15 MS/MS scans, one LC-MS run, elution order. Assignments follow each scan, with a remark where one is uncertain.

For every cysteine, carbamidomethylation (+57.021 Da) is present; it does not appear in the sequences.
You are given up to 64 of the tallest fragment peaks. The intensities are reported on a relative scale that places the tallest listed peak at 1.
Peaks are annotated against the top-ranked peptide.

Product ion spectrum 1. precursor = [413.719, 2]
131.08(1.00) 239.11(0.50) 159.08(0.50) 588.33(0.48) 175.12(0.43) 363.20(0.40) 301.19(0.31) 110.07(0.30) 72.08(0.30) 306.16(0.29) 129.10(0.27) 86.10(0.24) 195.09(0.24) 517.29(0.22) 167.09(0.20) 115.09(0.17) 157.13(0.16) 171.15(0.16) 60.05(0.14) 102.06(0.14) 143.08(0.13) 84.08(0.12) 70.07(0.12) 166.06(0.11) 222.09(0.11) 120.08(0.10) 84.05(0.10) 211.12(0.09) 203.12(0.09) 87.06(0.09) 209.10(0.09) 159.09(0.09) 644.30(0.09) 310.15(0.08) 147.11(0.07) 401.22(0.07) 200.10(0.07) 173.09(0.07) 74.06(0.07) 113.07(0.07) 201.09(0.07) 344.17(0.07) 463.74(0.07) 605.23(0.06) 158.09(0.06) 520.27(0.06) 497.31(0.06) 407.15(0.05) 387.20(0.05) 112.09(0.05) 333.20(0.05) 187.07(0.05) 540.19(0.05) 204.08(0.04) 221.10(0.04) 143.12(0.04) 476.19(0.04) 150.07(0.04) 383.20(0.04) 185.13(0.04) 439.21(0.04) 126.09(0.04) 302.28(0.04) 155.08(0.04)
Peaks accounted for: y1 at 175.12 | y4 at 517.29 | y5 at 588.33 | y6^2 at 363.20 | b2 at 239.11 | b3 at 310.15 | y1-17 at 158.09 | y2-17 at 344.17 | b2-18 at 221.10 | a1 at 74.06 | a2 at 211.12 | immonium V at 72.08 | immonium H at 110.07 | immonium R-17 at 112.09 | immonium W at 159.09
Best candidate: THAGVWR
Probability: 0.70
Not ruled out: none close

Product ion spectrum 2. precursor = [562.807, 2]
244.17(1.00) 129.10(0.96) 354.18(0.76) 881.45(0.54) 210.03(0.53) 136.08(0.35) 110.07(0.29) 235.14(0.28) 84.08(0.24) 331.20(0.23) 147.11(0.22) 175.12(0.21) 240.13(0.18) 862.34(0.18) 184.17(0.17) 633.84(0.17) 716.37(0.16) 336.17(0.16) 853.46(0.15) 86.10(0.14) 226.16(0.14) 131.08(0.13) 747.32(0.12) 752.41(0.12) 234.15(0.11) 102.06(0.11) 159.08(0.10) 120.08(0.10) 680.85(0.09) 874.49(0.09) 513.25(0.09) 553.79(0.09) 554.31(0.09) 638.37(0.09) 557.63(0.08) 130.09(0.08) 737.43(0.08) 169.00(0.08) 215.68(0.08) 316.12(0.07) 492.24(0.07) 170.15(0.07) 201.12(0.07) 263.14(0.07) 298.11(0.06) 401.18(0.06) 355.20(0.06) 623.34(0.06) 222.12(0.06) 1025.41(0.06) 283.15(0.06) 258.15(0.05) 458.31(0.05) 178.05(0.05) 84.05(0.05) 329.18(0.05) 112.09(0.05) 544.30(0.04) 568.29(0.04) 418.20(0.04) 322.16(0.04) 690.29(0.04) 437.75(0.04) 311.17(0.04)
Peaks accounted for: y1 at 147.11 | y2 at 244.17 | b5 at 568.29 | b7 at 752.41 | b8 at 881.45 | y1-18 at 129.10 | y1-17 at 130.09 | y2-18 at 226.16 | y3-18 at 355.20 | a8 at 853.46 | immonium E-18 at 84.05 | immonium K-17 at 84.08 | immonium L/I at 86.10 | immonium E at 102.06 | immonium R-17 at 112.09
Best candidate: RPNAELAEPK
Probability: 0.80
Not ruled out: none close

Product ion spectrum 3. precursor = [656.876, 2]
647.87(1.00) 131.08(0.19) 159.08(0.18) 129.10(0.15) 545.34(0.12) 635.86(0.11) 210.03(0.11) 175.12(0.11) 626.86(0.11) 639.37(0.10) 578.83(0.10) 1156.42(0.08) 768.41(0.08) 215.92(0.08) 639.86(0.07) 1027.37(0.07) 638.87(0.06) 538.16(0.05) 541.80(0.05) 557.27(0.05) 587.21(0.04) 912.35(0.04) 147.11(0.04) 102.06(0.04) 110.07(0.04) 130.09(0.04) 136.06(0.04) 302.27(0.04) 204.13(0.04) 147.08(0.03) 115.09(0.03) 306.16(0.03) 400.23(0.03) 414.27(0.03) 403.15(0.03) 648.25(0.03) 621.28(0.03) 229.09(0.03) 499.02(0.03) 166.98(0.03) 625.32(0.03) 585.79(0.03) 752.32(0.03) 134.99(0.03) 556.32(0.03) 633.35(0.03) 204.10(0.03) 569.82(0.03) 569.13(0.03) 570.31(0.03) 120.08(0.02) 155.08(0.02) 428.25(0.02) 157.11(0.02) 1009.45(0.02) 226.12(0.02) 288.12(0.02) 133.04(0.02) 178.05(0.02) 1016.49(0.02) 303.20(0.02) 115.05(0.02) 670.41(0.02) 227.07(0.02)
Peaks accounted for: none
Best candidate: unassigned

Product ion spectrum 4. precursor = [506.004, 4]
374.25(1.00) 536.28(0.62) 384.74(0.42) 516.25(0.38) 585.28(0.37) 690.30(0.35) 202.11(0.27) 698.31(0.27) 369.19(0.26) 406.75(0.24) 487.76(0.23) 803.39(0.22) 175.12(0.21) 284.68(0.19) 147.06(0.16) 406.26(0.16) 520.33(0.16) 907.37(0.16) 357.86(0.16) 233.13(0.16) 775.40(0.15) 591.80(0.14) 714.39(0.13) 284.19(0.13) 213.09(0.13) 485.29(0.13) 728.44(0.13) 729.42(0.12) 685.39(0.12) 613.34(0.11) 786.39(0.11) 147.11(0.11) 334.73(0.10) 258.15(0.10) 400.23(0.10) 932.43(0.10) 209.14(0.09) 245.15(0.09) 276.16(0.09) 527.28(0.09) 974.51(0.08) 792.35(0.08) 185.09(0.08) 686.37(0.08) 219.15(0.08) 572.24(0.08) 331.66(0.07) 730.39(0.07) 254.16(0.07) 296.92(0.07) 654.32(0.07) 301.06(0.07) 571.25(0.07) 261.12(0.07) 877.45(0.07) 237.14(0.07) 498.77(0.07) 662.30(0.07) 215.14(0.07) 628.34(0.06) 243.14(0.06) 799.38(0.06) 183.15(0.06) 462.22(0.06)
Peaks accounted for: y1 at 147.11 | y7 at 792.35 | y8 at 907.37 | b6 at 686.37 | y3-18 at 400.23
Best candidate: VDDK[+14.0157]TIVMVVDSGDDDRK
Probability: 0.25
Not ruled out: none close

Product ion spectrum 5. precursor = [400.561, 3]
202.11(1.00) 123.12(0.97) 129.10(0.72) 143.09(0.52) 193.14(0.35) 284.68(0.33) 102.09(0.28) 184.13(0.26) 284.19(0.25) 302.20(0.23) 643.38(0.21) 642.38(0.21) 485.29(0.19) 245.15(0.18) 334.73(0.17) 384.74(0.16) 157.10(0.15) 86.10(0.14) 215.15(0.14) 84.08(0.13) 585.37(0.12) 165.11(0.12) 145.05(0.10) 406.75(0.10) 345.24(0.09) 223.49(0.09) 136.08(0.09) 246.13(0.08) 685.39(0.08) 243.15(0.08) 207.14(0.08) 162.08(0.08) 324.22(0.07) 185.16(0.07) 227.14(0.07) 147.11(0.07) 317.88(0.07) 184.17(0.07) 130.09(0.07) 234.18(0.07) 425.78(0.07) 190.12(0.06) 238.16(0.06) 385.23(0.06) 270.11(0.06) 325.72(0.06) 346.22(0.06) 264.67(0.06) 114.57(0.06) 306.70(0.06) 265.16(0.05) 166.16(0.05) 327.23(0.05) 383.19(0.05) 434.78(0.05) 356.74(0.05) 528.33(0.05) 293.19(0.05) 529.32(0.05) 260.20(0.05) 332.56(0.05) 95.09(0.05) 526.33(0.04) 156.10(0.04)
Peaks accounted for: none
Best candidate: unknown

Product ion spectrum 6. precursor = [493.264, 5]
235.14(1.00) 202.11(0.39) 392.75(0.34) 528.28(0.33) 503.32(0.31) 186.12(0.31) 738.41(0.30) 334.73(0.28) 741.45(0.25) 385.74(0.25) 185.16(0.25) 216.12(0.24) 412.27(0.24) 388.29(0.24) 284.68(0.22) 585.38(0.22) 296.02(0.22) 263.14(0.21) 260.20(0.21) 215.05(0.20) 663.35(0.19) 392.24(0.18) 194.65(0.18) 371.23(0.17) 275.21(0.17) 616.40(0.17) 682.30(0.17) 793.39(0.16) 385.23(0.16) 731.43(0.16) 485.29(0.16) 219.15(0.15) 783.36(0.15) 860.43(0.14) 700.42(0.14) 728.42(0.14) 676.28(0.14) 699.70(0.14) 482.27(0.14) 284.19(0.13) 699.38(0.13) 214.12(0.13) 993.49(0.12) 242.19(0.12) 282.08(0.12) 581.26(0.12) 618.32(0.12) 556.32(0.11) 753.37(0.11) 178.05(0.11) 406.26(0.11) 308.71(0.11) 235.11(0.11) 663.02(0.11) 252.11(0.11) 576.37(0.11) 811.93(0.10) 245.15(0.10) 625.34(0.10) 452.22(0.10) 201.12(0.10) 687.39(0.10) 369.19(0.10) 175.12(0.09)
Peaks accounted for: y2 at 275.21 | y3 at 388.29 | y3^2 at 194.65 | y4 at 503.32 | y5 at 616.40 | y5^2 at 308.71 | y6 at 731.43 | y12^2 at 738.41 | y13^2 at 811.93 | y16^3 at 663.02 | b2 at 263.14 | a2 at 235.14 | y16^3 13C at 663.35
Best candidate: YVNVNHIM[+15.9949]PTRYQVDIDLKK
Probability: 0.90
Not ruled out: none close
Calculated mass: 2461.2788 Da

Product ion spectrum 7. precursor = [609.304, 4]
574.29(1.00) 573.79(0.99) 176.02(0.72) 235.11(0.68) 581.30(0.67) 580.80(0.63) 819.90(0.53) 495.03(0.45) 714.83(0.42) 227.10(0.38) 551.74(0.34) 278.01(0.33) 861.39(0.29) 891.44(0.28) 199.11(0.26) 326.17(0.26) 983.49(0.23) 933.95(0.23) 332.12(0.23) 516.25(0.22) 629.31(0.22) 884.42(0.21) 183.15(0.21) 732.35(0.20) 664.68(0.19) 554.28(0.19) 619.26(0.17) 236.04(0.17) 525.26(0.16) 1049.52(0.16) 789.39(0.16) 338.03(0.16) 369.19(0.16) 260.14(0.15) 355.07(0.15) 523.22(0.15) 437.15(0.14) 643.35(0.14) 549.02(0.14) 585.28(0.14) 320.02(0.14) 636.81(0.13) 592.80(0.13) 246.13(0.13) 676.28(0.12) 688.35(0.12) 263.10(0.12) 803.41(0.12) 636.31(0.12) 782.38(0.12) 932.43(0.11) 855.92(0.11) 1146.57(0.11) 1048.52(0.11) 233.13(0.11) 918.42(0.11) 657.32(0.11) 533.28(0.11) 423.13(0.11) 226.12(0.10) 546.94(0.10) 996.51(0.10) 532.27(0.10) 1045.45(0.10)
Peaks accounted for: none
Best candidate: unknown

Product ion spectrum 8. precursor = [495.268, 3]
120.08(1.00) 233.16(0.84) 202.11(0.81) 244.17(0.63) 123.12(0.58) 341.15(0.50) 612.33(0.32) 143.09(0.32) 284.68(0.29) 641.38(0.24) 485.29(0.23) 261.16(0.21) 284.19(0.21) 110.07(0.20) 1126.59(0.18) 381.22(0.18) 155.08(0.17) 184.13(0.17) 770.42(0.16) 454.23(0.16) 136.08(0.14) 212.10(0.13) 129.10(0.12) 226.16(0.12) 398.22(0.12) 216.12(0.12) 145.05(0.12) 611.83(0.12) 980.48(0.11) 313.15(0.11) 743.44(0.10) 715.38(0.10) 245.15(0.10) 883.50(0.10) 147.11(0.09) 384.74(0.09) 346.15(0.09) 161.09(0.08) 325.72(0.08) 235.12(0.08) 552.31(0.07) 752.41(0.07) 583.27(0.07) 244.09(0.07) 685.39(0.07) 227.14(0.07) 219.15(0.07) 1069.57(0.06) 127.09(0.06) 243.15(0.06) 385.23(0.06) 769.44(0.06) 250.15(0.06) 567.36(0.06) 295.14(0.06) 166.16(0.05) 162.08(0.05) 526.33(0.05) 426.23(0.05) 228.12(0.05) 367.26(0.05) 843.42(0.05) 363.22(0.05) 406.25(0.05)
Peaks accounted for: none
Best candidate: no reliable match

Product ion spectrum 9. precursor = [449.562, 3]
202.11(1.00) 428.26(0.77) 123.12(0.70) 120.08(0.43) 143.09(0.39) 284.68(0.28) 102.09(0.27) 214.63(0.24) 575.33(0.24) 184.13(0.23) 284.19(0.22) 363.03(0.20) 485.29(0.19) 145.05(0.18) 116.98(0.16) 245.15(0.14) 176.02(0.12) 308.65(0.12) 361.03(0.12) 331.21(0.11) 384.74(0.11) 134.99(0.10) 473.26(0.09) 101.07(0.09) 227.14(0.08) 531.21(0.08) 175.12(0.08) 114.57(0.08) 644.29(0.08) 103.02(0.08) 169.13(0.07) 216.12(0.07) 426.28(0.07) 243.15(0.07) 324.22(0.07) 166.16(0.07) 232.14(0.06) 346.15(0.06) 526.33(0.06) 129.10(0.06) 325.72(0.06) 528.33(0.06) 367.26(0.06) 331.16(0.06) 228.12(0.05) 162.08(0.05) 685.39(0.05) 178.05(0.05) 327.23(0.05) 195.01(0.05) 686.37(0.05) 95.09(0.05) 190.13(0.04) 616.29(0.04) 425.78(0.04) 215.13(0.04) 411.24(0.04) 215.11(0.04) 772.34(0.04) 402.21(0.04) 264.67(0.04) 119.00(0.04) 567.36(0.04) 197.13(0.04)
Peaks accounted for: none
Best candidate: not identified

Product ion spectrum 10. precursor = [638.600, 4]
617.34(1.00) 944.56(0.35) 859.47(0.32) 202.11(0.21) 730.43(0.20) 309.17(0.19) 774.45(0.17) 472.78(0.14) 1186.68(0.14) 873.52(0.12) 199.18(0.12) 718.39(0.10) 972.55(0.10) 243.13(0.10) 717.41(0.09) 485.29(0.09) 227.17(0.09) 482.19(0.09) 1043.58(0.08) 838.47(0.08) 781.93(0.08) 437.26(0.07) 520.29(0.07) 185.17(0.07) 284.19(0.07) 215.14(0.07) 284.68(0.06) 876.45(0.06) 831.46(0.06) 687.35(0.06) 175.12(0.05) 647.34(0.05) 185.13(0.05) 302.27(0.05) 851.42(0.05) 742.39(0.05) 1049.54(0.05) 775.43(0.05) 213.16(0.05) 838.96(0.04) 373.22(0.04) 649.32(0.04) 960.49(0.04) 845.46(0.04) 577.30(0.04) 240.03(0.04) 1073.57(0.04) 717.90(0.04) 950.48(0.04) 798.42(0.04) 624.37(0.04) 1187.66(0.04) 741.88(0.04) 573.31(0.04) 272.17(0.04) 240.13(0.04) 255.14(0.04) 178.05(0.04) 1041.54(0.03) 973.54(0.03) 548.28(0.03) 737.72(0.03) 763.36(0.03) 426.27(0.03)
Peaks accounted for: y10^2 at 624.37 | y12^2 at 717.41 | y13^2 at 781.93 | y14^2 at 838.47 | y17^2 at 1041.54 | b2 at 213.16 | b7 at 876.45 | b15^3 at 617.34 | a2 at 185.17
Best candidate: VLEKDYQLEADLYRLTNLNIK
Probability: 0.90
Not ruled out: none close
Calculated mass: 2550.3694 Da
Probable second peptide in the scan: LIGKGTGFVAIEIPFTPR [z=3] - y1 at 175.12 | b2 at 227.17 | y2 at 272.17 | y3 at 373.22 | y4 at 520.29 | y6 at 730.43 | b8 at 774.45 | y7 at 859.47 | b9 at 873.52 | b10 at 944.56 | y8 at 972.55 | y9 at 1043.58 | b12 at 1186.68

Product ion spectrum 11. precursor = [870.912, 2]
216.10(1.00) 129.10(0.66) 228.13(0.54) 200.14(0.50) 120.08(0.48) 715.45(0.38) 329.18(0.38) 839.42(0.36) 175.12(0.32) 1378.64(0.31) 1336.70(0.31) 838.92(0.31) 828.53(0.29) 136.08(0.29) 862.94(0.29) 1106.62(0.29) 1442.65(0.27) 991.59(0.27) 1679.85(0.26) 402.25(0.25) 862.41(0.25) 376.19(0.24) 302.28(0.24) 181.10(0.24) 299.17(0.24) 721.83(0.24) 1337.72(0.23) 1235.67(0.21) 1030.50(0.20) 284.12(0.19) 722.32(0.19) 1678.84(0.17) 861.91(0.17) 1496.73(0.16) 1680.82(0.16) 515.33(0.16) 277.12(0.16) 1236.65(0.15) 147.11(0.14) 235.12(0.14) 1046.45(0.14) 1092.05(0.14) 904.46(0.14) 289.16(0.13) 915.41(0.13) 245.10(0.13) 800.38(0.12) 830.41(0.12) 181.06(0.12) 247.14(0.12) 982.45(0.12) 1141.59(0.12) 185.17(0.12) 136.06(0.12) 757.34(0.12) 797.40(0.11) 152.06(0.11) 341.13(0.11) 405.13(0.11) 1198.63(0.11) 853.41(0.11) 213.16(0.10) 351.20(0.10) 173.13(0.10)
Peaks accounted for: y1 at 175.12 | y2 at 289.16 | y3 at 402.25 | y4 at 515.33 | y6 at 715.45 | y7 at 828.53 | y8 at 991.59 | y9 at 1106.62 | y10 at 1235.67 | y11 at 1336.70 | y12 at 1496.73 | y13^2 at 797.40 | b2 at 245.10 | b3 at 405.13 | b2-64 at 181.10 | b3-64 at 341.13 | p-64^2 at 838.92 | p-18^2 at 861.91 | p-17^2 at 862.41 | immonium Y at 136.08 | p-64^2 13C at 839.42
Best candidate: M[+15.9949]PCTEDYLSLILNR
Probability: 0.90
Not ruled out: none close
Calculated mass: 1739.8222 Da

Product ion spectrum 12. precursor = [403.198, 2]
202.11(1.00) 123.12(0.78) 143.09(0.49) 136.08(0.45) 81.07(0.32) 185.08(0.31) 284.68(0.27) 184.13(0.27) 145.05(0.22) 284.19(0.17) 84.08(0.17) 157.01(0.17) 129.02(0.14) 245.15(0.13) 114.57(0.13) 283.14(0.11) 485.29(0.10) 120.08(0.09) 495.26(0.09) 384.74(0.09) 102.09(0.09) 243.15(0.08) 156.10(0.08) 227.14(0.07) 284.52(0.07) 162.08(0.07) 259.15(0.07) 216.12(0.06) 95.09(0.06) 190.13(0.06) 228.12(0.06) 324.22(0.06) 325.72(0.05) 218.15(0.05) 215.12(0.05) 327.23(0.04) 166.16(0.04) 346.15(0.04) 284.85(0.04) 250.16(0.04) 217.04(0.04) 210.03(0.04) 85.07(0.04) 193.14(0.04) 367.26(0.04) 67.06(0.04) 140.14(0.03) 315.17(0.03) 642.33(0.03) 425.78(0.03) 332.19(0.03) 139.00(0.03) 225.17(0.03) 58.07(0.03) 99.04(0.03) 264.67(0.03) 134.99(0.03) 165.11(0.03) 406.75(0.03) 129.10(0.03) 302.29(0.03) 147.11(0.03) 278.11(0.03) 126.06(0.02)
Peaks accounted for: none
Best candidate: not identified

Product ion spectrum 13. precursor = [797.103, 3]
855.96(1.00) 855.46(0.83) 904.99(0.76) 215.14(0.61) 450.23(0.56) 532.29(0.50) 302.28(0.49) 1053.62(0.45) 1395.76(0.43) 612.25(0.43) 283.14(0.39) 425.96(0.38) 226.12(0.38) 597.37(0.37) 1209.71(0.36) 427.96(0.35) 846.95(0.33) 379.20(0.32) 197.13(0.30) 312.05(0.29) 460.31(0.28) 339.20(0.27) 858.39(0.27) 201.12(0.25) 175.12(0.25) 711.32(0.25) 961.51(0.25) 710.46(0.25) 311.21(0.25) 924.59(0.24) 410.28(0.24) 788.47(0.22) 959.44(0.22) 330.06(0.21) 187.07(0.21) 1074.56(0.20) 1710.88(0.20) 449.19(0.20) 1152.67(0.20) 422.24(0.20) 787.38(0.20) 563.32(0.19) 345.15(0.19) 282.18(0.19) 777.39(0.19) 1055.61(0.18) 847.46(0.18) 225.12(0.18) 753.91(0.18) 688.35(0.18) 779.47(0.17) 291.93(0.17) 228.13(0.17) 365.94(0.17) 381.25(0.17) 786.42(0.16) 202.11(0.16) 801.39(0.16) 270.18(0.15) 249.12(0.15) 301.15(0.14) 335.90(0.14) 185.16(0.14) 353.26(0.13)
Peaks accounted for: y4 at 460.31 | y5 at 597.37 | y6 at 710.46 | y8 at 924.59 | y9 at 1053.62 | y11 at 1209.71 | y13 at 1395.76 | y16^2 at 855.46 | y17^2 at 904.99 | y14-17^2 at 753.91 | y16-17^2 at 846.95 | b2-18 at 225.12 | b4-18 at 379.20 | b5-18 at 450.23 | b6-18 at 563.32 | a2 at 215.14 | int. GPA at 226.12 | int. LVG at 270.18 | int. PAL at 282.18 | int. LGPA at 339.20 | y16^2 13C at 855.96
Best candidate: ELGPALVGEQGEGVETLLHSLLK
Probability: 0.90
Not ruled out: none close
Calculated mass: 2388.2900 Da

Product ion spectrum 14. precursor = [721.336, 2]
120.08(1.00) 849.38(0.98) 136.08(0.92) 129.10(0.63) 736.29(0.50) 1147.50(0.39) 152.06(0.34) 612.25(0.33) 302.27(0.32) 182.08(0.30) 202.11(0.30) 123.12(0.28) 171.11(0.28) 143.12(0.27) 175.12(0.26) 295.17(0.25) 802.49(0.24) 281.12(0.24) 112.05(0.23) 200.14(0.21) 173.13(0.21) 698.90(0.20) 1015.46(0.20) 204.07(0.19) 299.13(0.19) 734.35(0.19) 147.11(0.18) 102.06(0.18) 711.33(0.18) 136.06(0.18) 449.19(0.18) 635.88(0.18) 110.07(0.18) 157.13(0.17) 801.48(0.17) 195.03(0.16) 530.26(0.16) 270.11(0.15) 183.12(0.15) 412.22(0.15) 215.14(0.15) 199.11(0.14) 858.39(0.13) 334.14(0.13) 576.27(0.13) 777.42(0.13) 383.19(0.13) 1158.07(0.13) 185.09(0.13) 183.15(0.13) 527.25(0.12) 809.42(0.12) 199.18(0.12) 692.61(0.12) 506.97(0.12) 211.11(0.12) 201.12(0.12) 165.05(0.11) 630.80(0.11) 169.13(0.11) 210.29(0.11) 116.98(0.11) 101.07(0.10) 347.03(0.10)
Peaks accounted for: none
Best candidate: no confident match

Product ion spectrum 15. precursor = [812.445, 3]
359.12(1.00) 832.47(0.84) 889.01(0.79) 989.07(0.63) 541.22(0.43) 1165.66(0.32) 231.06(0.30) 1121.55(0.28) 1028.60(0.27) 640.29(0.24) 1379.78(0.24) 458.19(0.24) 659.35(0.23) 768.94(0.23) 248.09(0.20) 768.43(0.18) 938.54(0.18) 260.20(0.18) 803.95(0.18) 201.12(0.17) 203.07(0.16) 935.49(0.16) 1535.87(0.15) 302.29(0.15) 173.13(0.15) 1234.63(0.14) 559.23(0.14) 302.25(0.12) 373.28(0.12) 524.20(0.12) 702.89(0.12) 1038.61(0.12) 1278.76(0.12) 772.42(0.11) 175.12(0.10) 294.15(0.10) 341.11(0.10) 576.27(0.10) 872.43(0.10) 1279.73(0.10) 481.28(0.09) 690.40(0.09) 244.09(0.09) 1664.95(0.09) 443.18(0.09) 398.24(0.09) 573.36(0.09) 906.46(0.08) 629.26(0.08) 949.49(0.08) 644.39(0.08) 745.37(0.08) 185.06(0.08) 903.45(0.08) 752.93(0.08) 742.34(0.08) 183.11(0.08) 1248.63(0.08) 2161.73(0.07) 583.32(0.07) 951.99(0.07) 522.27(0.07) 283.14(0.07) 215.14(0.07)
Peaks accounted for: none
Best candidate: unassigned

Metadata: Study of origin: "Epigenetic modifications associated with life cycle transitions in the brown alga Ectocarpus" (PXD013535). Derived from Ectocarpus siliculosus. Experimental condition: strain: Ec32; material: histones from isolated nuclei; extract: acid-extracted histones, SDS-PAGE gel band, protease digest. The digesting enzyme was trypsin. Spectra were acquired by HCD fragmentation; the instrument was Q Exactive HF-X.